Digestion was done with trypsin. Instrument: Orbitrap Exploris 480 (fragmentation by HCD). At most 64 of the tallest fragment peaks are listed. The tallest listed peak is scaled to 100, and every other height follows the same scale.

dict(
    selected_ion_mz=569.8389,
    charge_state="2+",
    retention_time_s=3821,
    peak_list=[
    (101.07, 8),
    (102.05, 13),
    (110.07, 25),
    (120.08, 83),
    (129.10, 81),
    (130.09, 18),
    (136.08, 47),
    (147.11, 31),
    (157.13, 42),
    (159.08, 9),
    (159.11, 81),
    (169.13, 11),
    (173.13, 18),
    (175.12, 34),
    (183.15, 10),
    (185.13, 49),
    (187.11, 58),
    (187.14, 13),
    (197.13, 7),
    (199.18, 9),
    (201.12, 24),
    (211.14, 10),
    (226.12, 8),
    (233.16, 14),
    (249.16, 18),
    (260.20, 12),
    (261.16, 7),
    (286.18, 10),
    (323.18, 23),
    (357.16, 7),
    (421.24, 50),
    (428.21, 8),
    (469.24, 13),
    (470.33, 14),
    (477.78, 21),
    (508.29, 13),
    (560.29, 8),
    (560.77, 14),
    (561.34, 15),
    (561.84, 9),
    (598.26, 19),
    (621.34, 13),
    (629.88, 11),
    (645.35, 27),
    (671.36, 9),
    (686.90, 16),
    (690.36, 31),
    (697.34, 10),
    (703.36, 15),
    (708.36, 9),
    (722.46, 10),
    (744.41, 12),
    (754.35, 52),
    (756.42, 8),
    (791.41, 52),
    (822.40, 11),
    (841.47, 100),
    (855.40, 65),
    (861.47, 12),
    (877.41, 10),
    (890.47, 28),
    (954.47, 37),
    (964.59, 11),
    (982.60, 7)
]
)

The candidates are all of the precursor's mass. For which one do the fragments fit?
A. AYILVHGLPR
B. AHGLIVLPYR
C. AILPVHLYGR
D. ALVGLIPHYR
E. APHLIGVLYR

Chosen: C (AILPVHLYGR). Matched b and y ions per candidate: 1 for A, 1 for B, 9 for C, 3 for D and 1 for E.

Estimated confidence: high
Peak assignments: 110.07 -> immonium H | 136.08 -> immonium Y | 157.13 -> a2 | 175.12 -> y1 | 185.13 -> b2 | 323.18 -> y5(2+) | 421.24 -> y7(2+) | 477.78 -> y8(2+) | 508.29 -> y4 | 645.35 -> y5 | 744.41 -> y6 | 841.47 -> y7
Likely co-fragmented peptide: SVVTGVEM[+15.9949]FR [z=2] - 187.11 -> b2 | 286.18 -> b3 | 598.26 -> y4 | 697.34 -> y5 | 754.35 -> y6 | 855.40 -> y7 | 954.47 -> y8